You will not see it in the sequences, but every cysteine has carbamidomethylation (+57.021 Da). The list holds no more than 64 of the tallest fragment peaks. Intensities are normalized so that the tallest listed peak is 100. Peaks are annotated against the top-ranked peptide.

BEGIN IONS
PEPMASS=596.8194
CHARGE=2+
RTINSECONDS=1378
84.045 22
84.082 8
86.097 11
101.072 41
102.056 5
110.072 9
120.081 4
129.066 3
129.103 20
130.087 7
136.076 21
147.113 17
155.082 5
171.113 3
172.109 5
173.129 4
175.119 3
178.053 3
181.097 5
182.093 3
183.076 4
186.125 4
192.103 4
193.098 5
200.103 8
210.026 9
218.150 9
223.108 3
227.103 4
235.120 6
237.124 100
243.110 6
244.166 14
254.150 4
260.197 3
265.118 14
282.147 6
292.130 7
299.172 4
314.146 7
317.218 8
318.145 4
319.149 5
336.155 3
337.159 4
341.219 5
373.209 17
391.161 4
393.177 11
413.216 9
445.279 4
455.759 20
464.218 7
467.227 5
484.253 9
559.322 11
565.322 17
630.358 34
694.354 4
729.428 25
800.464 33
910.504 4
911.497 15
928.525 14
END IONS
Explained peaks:
m/z 147.113: y1
m/z 218.150: y2
m/z 317.218: y3
m/z 445.279: y4
m/z 559.322: y5
m/z 630.358: y6
m/z 729.428: y7
m/z 800.464: y8
m/z 928.525: y9
m/z 265.118: b2
m/z 393.177: b3
m/z 464.218: b4
m/z 129.103: y1-H2O
m/z 130.087: y1-NH3
m/z 911.497: y9-NH3
m/z 237.124: a2
m/z 171.113: internal AV
m/z 172.109: internal QA-CO
m/z 200.103: internal QA
m/z 243.110: internal NQ
m/z 292.130: internal YQ
m/z 299.172: internal QAV
m/z 314.146: internal ANQ
m/z 413.216: internal VANQ
m/z 84.045: imm. Q-NH3
m/z 84.082: imm. K-NH3
m/z 101.072: imm. Q
m/z 136.076: imm. Y
ID: TYQAVANQVAK
Confidence in the match: 99%
Modifications: none | Calculated monoisotopic mass: 1191.6248 Da | Explained intensity: 68% | Precursor neutral mass: 1191.624 Da | Order not shown by the fragments: T1-Y2

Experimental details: The biological source of the sample is Fusarium graminearum. Sample conditions: extract: stress granule-enriched fraction. Proteins were subjected to digestion with trypsin. Acquisition was done on Q Exactive.